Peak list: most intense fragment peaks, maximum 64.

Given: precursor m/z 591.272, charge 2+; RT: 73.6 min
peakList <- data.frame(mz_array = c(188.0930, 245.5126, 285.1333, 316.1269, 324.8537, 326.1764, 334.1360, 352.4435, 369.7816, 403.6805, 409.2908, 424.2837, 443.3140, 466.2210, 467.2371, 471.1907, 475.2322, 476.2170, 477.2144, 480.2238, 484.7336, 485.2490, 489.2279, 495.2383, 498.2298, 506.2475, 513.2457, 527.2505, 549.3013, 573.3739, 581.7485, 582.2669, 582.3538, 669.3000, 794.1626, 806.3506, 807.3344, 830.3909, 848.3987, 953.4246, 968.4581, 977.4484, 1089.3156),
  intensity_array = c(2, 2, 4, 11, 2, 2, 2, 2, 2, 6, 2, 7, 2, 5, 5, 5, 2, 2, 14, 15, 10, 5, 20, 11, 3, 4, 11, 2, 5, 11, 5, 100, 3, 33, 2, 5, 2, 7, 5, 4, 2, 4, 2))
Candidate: EVFHPTHEW [0.99]
Modified residues: none | Formula: C56H72N14O15 | Monoisotopic mass: 1180.5302 Da | Bonds covered: 6 of 8 | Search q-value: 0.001 | Protein match: Nucleotide exchange factor SIL1 (SIL1, Q9H173) | Protein's organism: Homo sapiens | Measured neutral mass: 1180.529 Da | Order not fixed by the main ion series: E1-V2, P5-T6
Peak assignments: {"582.2669": "prec-18(2+)", "669.3000": "y_5", "489.2279": "b_8(2+)", "480.2238": "b_8-18(2+)", "477.2144": "y_7(2+)", "495.2383": "b_4-18", "513.2457": "b_4", "316.1269": "y_2-18", "830.3909": "b_7-18", "403.6805": "y_6(2+)", "806.3506": "y_6", "848.3987": "b_7", "485.2490": "a_4", "471.1907": "y_3", "953.4246": "y_7", "977.4484": "b_8", "285.1333": "int FH", "334.1360": "y_2"}

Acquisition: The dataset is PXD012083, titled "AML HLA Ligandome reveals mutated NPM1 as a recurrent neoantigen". Sampled organism(s): Homo sapiens. Sample details: material: peripheral blood mononuclear cells; clinical group: acute myeloid leukemia; extract: HLA-bound peptides (immunoprecipitation). Which protease was used? None; the peptides were measured undigested. Fragmented by CID.